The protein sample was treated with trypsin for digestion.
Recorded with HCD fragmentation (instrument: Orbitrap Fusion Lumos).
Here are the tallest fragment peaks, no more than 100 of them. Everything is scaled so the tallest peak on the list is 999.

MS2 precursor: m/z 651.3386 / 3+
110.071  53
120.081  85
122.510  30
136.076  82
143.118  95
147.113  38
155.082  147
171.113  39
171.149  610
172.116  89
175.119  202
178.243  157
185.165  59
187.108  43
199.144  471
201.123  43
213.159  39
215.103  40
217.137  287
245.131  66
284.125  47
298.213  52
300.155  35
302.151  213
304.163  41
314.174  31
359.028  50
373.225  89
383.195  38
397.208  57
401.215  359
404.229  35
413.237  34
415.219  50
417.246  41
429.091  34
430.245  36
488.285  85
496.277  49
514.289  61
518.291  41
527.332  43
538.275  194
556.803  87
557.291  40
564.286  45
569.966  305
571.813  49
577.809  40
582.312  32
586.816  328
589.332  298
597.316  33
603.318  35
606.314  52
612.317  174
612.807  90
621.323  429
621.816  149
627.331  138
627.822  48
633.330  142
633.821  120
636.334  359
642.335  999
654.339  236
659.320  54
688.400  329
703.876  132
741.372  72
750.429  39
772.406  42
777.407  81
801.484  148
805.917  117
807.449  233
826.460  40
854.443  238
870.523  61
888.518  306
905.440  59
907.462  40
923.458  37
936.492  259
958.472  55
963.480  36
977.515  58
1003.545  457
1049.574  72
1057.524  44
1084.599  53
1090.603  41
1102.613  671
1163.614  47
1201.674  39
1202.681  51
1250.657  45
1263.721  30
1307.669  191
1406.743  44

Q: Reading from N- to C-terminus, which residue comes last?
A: It is arginine (R).

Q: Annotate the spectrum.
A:
110.071: immonium H
120.081: immonium F
175.119: y1
217.137: a2
245.131: b2
300.155: IEG internal
302.151: PGF internal
304.163: y2
401.215: y3
404.229: y7++
538.275: y4
569.966: y16+++
582.312: y10++
627.331: b6-H2O
654.339: y12++
703.876: y13++
750.429: y6
777.407: y14++
805.917: y15++
807.449: y7
854.443: y16++
936.492: y8
1049.574: y9
1163.614: y10
1250.657: y11
1307.669: y12
1406.743: y13

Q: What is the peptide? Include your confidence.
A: MIPGFVGSNIEGVLHPER
Posterior probability: 0.99